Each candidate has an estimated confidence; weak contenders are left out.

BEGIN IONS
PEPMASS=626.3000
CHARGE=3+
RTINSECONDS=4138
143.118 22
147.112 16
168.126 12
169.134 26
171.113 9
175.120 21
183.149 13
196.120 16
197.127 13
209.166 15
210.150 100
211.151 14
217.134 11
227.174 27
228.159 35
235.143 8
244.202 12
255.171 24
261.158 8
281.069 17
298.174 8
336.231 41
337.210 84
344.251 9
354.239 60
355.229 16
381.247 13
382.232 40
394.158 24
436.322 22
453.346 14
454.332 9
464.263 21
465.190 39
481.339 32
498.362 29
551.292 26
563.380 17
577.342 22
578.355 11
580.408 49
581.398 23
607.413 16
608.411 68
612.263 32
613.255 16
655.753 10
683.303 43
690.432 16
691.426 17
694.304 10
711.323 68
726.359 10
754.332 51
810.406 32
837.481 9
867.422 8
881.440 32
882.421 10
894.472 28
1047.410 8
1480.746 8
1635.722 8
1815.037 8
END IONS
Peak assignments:
y1	175.120
b2	281.069
b3	394.158
b4	465.190
y4	551.292
b5	612.263
b6	683.303
y5-NH3	694.304
y5	711.323
b7	754.332
y6	810.406
b8	867.422
y7	881.440
Potential peptides:
1) C(+39.99)HIAFAALEAVC(+57.02)FQTR (0.75)
Precursor neutral mass: 1875.878 Da

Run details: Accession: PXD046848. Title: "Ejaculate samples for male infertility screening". Sample species: Homo sapiens. Sample conditions: material: spermatozoa; clinical group: healthy normozoospermic fertile. The protease used was trypsin. The data come from Q Exactive HF.